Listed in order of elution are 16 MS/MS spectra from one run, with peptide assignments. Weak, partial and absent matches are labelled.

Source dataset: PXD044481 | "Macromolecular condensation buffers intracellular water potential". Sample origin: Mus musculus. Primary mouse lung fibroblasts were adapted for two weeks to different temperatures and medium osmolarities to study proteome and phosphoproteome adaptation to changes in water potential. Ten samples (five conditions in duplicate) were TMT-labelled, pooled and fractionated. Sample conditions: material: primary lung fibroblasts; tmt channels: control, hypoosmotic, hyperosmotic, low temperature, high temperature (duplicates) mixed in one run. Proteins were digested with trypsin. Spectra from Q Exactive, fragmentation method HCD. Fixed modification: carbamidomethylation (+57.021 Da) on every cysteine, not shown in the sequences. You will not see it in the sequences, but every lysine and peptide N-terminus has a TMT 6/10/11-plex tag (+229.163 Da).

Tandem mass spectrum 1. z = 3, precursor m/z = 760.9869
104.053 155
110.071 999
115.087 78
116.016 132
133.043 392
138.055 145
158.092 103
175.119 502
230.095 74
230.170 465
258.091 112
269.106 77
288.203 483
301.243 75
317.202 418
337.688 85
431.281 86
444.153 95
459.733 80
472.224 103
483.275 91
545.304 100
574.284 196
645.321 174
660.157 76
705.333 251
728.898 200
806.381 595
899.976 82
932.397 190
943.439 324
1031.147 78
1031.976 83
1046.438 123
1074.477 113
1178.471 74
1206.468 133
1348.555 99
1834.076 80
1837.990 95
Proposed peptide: SPCADGN[Deamidated]GGCMHTCQELR with an M+1 precursor 0.90
Molecular formula: C85[13C]4H143N28[15N]O33S4
Organism: Mus musculus
Explained peaks: 104.053: imm. M, 110.071: imm. H, 133.043: imm. C(cam), 158.092: y1-17, 175.119: y1, 230.095: internal-PC-28, 230.170: cleaved tag, 258.091: internal-PC, 269.106: internal-MH, 288.203: y2, 317.202: b1, 444.153: internal-PCAD, 472.224: y7^2, 545.304: y4, 574.284: b3, 645.321: b4, 705.333: y5, 806.381: y6, 932.397: b7, 943.439: y7, 1046.438: b9, 1074.477: y8, 1178.471: a10, 1206.468: b10, 1348.555: y11

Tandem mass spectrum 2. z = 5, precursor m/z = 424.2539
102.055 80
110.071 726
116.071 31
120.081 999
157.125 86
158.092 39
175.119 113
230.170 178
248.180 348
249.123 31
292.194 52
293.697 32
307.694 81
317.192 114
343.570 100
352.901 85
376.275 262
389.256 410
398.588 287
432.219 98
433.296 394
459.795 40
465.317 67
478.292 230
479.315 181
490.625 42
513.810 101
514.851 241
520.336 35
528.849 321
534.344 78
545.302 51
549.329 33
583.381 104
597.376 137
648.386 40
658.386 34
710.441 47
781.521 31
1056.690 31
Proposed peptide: RVELLDAARAGGEFLLR with an M+2 precursor 0.60; else something unlisted 0.40
Explained peaks: 102.055: imm. E, 120.081: imm. F, 158.092: y1-17, 175.119: y1, 230.170: cleaved tag, 307.694: b3^2, 478.292: b6^2, 513.810: b7^2, 549.329: b8^2, 710.441: b4-17

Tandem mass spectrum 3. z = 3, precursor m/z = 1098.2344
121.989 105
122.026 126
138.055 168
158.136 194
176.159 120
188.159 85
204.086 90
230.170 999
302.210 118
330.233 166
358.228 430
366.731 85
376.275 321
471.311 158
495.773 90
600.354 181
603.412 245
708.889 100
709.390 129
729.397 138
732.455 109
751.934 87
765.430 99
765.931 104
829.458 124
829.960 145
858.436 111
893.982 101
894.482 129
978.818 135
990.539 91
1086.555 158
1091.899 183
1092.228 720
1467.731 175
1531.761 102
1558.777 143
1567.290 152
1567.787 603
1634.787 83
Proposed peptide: QLEEEKNSLQEQQEEEEEARK with an M+2 precursor 0.90
Molecular formula: C129[13C]12H231N34[15N]3O52
Organism: Mus musculus
Explained peaks: 230.170: cleaved tag, 302.210: y3^2, 330.233: a1, 358.228: b1, 366.731: y4^2, 376.275: y1, 471.311: b2, 495.773: y6^2, 600.354: b3, 603.412: y3, 708.889: b8^2, 709.390: b8^2 13C, 729.397: b4, 732.455: y4, 765.430: b9^2, 765.931: b9^2 13C, 829.458: b10^2, 829.960: b10^2 13C, 858.436: b5, 893.982: b11^2, 894.482: b11^2 13C, 990.539: y6, 1086.555: b14^2, 1091.899: precursor-17^3, 1092.228: precursor-17^3 13C

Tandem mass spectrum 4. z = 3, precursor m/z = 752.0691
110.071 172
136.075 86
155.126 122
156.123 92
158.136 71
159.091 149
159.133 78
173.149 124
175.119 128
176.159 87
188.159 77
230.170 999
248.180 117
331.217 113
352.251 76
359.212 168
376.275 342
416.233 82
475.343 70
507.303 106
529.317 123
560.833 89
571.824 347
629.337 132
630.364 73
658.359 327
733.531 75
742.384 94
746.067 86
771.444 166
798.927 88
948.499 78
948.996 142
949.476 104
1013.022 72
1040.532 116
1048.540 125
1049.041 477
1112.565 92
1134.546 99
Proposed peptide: EGLELPEDEEEKK with a sodium ion in place of a proton (+21.982 Da); the site is not settled 0.90
Explained peaks: 230.170: cleaved tag, 331.217: a1, 359.212: b1, 376.275: y1, 416.233: b2, 529.317: b3, 560.833: y5^2, 629.337: y6^2, 630.364: a4, 658.359: b4, 733.531: y2, 742.384: y8^2, 746.067: precursor-18^3, 771.444: b5, 798.927: y9^2, 948.499: y12^2, 948.996: y12^2 13C, 1134.546: b8

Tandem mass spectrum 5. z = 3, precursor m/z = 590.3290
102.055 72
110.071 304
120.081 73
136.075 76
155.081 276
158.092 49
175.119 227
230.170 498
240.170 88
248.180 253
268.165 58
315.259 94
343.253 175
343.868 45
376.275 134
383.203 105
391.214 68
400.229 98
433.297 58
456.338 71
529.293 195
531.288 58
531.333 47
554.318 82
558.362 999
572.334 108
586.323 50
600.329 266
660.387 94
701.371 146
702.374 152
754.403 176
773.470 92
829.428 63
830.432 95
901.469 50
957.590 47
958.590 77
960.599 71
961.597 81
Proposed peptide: GANGAPGIAGAPGFPGAR with an M+2 precursor 0.85; else something unlisted 0.15
Molecular formula: C75[13C]4H124N23[15N]O22
Organism: Mus musculus
Explained peaks: 120.081: imm. F, 158.092: y1-17, 175.119: y1, 230.170: cleaved tag, 268.165: internal-PGI, 383.203: y4-17, 400.229: y4, 529.293: b4, 572.334: a5, 600.329: b5, 701.371: y7, 702.374: y7 13C, 754.403: b7, 829.428: y9, 830.432: y9 13C

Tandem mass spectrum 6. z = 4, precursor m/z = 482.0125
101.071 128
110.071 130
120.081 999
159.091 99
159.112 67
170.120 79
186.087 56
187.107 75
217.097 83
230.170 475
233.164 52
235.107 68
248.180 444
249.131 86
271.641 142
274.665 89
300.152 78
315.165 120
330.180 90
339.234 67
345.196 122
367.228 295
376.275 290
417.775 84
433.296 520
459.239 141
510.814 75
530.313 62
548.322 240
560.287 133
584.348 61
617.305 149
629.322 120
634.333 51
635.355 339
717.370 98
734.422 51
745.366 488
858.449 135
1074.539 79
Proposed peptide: DNTGQIFSVVSN[Deamidated]GK 0.99
Molecular formula: C78[13C]8H139N19[15N]2O28
Organism: Mus musculus
Explained peaks: 101.071: imm. Q, 120.081: imm. F, 159.112: internal-SV-28, 186.087: internal-GQ, 187.107: internal-SV, 217.097: internal-FS-18, 230.170: cleaved tag, 235.107: internal-FS, 274.665: y3^2, 345.196: b1, 376.275: y1, 433.296: y2, 459.239: b2, 530.313: y3-18, 548.322: y3, 560.287: b3, 617.305: b4, 635.355: y4, 717.370: a5, 734.422: y5, 745.366: b5, 858.449: b6, 1074.539: b8-18

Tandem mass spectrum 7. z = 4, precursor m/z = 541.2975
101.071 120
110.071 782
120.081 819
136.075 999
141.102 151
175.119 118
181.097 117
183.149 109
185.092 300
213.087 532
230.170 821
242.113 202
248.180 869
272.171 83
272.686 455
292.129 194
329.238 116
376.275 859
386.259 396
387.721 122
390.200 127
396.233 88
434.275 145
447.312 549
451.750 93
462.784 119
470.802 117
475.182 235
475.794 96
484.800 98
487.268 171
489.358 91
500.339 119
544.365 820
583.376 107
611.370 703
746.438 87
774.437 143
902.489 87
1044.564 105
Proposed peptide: VGPQYQAAVPDFDPAK with an M+1 precursor 0.99
Molecular formula: C94[13C]8H155N21[15N]2O28
Organism: Mus musculus
Explained peaks: 101.071: imm. Q, 120.081: imm. F, 136.075: imm. Y, 185.092: internal-PD-28, 213.087: internal-PD, 230.170: cleaved tag, 272.686: y3^2, 292.129: internal-QY, 329.238: b1, 376.275: y1, 386.259: b2, 447.312: y2, 475.182: internal-PDFD, 544.365: y3, 583.376: a4, 611.370: b4, 746.438: a5, 774.437: b5, 902.489: b6, 1044.564: b8

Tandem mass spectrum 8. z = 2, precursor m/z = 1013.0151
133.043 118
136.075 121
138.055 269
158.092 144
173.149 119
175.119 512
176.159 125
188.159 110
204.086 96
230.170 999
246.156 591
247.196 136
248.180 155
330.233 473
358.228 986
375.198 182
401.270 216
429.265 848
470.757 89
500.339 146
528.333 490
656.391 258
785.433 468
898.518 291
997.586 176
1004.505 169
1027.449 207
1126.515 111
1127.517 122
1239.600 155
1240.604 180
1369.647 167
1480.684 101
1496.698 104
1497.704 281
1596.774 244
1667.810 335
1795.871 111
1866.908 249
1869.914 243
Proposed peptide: QAVQELVSLCYEEAR with an M+1 precursor 0.99
Molecular formula: C84[13C]4H143N22[15N]O29S
Organism: Mus musculus
Explained peaks: 133.043: imm. C(cam), 136.075: imm. Y, 158.092: y1-17, 175.119: y1, 230.170: cleaved tag, 246.156: y2, 330.233: a1, 358.228: b1, 375.198: y3, 401.270: a2, 429.265: b2, 500.339: a3, 528.333: b3, 656.391: b4, 785.433: b5, 898.518: b6, 997.586: b7, 1027.449: y8, 1126.515: y9, 1127.517: y9 13C, 1239.600: y10, 1240.604: y10 13C, 1496.698: y12, 1497.704: y12 13C

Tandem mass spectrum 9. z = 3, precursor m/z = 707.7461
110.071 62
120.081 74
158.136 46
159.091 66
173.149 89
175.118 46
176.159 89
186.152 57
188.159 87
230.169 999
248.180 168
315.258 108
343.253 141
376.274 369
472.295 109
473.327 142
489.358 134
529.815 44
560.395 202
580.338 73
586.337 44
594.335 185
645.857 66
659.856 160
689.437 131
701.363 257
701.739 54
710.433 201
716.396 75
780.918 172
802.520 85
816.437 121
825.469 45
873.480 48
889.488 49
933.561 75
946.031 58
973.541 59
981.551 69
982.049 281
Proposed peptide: LENDKEMLEALK with an M+1 precursor 0.99
Molecular formula: C85[13C]12H165N18[15N]3O28S
Organism: Mus musculus
Explained peaks: 230.169: cleaved tag, 315.258: a1, 343.253: b1, 376.274: y1, 472.295: b2, 489.358: y2, 529.815: b5^2, 560.395: y3, 586.337: b3, 594.335: b6^2, 659.856: b7^2, 689.437: y4, 701.363: b4, 701.739: precursor-17^3, 710.433: y8^2, 716.396: b8^2, 780.918: b9^2, 802.520: y5, 816.437: b10^2, 889.488: y11^2, 933.561: y6

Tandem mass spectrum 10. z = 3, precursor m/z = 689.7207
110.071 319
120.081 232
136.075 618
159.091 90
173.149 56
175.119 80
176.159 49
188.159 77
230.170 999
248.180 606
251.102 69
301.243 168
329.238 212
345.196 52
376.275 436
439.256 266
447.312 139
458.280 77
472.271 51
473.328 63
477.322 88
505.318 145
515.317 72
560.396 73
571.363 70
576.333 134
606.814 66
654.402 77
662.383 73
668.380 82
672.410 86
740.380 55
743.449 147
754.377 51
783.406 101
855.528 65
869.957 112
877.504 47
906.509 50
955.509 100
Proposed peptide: VWFVSNIDGTHIAK with a sodium ion in place of a proton (+21.982 Da); the site is not settled 0.90
Explained peaks: 110.071: imm. H, 120.081: imm. F, 159.091: imm. W, 230.170: cleaved tag, 301.243: a1, 329.238: b1, 376.275: y1, 447.312: y2, 515.317: b2, 560.396: y3, 662.383: b3, 743.449: b4-18, 754.377: b11^2, 855.528: y6, 869.957: y13^2

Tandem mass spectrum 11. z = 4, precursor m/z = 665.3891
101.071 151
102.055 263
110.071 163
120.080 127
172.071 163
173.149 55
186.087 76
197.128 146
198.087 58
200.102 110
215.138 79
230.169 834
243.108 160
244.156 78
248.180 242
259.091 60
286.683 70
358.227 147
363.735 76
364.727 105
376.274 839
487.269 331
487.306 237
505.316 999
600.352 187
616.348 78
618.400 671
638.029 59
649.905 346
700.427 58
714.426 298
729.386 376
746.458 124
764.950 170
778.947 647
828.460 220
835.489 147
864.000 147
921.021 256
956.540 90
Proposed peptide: QEIEVLKEEIGNAQLEK with an M+1 precursor 0.99
Molecular formula: C109[13C]12H204N25[15N]3O37
Organism: Mus musculus
Explained peaks: 101.071: imm. Q, 102.055: imm. E, 172.071: internal-GN, 186.087: internal-NA, 200.102: internal-AQ, 230.169: cleaved tag, 243.108: internal-GNA, 244.156: y2-18^2, 259.091: internal-EE, 358.227: b1, 364.727: y4-18^2, 376.274: y1, 487.269: b2, 487.306: y2-18, 505.316: y2, 600.352: b3, 616.348: internal-KEE, 618.400: y3, 649.905: b7^2, 714.426: b8^2, 746.458: y4, 778.947: b9^2, 828.460: b5, 835.489: b10^2, 864.000: b11^2, 921.021: b12^2, 956.540: b13^2

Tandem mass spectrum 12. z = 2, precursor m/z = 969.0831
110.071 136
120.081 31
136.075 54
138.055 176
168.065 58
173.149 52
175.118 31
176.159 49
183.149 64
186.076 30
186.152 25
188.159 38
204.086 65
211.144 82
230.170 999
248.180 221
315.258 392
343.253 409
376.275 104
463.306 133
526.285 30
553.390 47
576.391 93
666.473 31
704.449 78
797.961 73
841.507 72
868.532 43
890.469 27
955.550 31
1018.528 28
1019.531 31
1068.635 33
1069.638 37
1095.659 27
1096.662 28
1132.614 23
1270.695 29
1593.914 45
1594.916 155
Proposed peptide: IPLLSDLNHQISK with an M+1 precursor 0.99
Molecular formula: C82[13C]8H152N20[15N]2O24
Organism: Mus musculus
Explained peaks: 110.071: imm. H, 183.149: internal-PL-28, 211.144: internal-PL, 230.170: cleaved tag, 315.258: a1, 343.253: b1, 376.275: y1, 463.306: y2, 526.285: internal-PLLSD, 553.390: b3, 576.391: y3, 666.473: b4, 704.449: y4, 841.507: y5, 868.532: b6, 955.550: y6, 1068.635: y7, 1069.638: y7 13C, 1095.659: b8, 1096.662: b8 13C, 1270.695: y9, 1593.914: y12, 1594.916: y12 13C

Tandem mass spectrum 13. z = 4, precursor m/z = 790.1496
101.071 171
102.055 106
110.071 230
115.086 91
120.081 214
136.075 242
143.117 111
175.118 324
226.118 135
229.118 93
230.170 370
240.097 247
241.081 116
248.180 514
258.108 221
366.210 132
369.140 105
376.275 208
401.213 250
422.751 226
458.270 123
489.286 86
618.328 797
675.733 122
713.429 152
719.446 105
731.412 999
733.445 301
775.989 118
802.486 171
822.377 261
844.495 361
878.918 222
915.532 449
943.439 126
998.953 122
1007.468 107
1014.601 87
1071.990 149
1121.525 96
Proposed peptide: TSAELLAVEQELAQEEEEEELRPER with an M+1 precursor 0.99
Molecular formula: C130[13C]4H219N34[15N]O52
Organism: Mus musculus
Explained peaks: 101.071: imm. Q, 102.055: imm. E, 175.118: y1, 229.118: internal-VE, 230.170: cleaved tag, 240.097: internal-EQ-18, 258.108: internal-EQ, 401.213: y3, 489.286: b3, 618.328: b4, 731.412: b5, 822.377: y13^2, 844.495: b6, 878.918: y14^2, 915.532: b7, 943.439: y15^2, 998.953: y16-17^2, 1007.468: y16^2, 1014.601: b8, 1071.990: y17^2, 1121.525: y18^2

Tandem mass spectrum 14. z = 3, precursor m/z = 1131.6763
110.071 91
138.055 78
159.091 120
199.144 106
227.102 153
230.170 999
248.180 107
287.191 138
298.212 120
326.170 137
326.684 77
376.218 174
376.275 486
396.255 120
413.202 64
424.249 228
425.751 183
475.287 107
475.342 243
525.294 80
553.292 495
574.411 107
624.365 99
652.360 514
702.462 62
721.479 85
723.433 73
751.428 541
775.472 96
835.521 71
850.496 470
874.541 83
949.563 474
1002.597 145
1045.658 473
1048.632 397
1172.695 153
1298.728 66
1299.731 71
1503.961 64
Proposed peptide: GHEVVVVVPEVSWQLTKPLNFVVK with an M+2 precursor 0.95
Molecular formula: C152[13C]12H263N34[15N]3O39
Organism: Mus musculus
Explained peaks: 110.071: imm. H, 159.091: imm. W, 199.144: internal-VV, 227.102: internal-PE, 230.170: cleaved tag, 287.191: b1, 298.212: internal-VVV, 326.170: internal-VPE, 326.684: b4^2, 376.218: b5^2, 376.275: y1, 396.255: a2, 413.202: internal-PEVS, 424.249: b2, 425.751: b6^2, 475.287: b7^2, 475.342: y2, 525.294: a3, 553.292: b3, 574.411: y3, 624.365: a4, 652.360: b4, 721.479: y4, 723.433: a5, 751.428: b5, 835.521: y5, 850.496: b6, 949.563: b7, 1045.658: y7, 1048.632: b8, 1503.961: y9

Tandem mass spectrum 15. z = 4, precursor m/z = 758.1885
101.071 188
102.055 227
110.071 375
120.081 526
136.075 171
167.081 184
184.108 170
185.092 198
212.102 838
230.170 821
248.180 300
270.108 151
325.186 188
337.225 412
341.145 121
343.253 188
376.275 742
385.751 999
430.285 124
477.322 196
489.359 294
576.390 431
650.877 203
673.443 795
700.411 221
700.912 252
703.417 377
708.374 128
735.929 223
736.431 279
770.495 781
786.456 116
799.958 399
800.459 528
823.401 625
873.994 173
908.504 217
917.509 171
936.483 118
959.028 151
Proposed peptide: LLTIDRDLMVAQFSTPNLPPSLK with an M+2 precursor 0.85; else something unlisted 0.15
Molecular formula: C132[13C]8H233N31[15N]2O38S
Organism: Mus musculus
Explained peaks: 101.071: imm. Q, 120.081: imm. F, 167.081: internal-PS-18, 184.108: internal-PN-28, 185.092: internal-PS, 212.102: internal-PN, 230.170: cleaved tag, 325.186: internal-PNL, 337.225: y4^2, 343.253: b1, 376.275: y1, 385.751: y5^2, 489.359: y2, 576.390: y3, 650.877: b9^2, 673.443: y4, 700.411: b10^2, 700.912: b10^2 13C, 735.929: b11^2, 736.431: b11^2 13C, 770.495: y5, 799.958: b12^2, 800.459: b12^2 13C

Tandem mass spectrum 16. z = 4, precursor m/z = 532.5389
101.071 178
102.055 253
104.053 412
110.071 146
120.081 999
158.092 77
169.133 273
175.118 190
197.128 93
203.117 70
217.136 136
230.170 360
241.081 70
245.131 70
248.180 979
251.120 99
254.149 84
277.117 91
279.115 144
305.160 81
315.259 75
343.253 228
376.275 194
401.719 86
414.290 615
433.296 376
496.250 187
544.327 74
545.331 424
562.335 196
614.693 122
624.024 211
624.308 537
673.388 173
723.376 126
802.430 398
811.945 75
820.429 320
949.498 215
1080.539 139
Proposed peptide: LAMQEFMILPVGASSFR with an M+1 precursor 0.99
Molecular formula: C94[13C]4H157N22[15N]O25S2
Explained peaks: 101.071: imm. Q, 102.055: imm. E, 104.053: imm. M, 120.081: imm. F, 158.092: y1-17, 169.133: internal-PV-28, 175.118: y1, 197.128: internal-PV, 217.136: internal-MI-28, 230.170: cleaved tag, 245.131: internal-MI, 251.120: internal-FM-28, 254.149: internal-PVG, 277.117: internal-EF, 279.115: internal-FM, 305.160: y2-17, 315.259: a1, 343.253: b1, 414.290: b2, 496.250: y4, 545.331: b3, 624.308: y6, 673.388: b4, 723.376: y7, 802.430: b5, 820.429: y8, 949.498: b6, 1080.539: b7